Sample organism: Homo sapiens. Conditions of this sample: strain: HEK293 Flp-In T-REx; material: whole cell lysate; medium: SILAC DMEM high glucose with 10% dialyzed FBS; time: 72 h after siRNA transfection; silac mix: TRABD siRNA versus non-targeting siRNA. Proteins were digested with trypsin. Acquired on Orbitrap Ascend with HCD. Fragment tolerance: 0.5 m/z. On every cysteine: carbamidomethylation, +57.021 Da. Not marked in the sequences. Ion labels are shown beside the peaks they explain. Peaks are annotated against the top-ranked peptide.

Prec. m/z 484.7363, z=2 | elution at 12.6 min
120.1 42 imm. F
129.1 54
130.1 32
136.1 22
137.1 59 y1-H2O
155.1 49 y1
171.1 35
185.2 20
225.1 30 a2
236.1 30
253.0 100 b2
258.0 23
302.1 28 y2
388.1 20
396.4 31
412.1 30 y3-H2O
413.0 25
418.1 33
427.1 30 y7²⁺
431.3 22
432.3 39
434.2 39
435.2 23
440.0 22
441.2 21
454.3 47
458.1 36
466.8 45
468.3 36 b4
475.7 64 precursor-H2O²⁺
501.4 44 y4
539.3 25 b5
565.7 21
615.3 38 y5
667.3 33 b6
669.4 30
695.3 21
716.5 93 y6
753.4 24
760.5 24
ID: DHTNAQFK[+8.0142], probability 0.99
Modified residues: a heavy SILAC label on K8; Intensity explained: 49%; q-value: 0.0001; Protein: NADH dehydrogenase [ubiquinone] iron-sulfur protein 3, mitochondrial (NDUFS3, O75489); Residues: 102-109; Protein's organism: Homo sapiens; Observed mass: 967.458 Da; Order not fixed by the main ion series: none